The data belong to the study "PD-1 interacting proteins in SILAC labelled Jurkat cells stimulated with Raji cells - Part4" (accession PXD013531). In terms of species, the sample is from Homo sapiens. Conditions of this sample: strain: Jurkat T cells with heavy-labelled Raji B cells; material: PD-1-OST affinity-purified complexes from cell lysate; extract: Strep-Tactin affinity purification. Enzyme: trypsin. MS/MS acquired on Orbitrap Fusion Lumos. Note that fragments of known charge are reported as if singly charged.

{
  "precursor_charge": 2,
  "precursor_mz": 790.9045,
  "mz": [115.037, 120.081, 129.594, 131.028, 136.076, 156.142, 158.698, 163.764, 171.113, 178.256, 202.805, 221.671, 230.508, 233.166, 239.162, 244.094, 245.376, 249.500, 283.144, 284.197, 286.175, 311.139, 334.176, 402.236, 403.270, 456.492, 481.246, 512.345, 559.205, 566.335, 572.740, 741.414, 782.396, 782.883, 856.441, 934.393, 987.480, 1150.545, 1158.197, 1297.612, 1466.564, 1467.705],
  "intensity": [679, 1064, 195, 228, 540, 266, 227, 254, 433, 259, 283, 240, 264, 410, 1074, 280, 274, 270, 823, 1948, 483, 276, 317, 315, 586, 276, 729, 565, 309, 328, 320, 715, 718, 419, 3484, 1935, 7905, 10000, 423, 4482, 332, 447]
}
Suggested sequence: IGLFYMDNDLITR[+10.0083]
Est. probability: 99%
PTMs: a heavy SILAC label on R13
Mass error: +0.0 ppm
Matched intensity: 76%
Bonds covered: 9 of 12
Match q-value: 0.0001
Protein: 26S proteasome non-ATPase regulatory subunit 6 (PSMD6, Q15008)
Protein positions: 147-159
Precursor neutral mass: 1579.794 Da
Stretches of unproven order: N8-D9, T12-R13
Matched peaks: 286.175 y2, 512.345 y4, 741.414 y6, 856.441 y7, 987.480 y8, 1150.545 y9, 1297.612 y10, 1467.705 y12, 171.113 b2, 284.197 b3, 782.396 parent-NH3(2+), 283.144 internal FY-CO, 311.139 internal FY, 481.246 internal GLFY, 120.081 Imm-F, 136.076 Imm-Y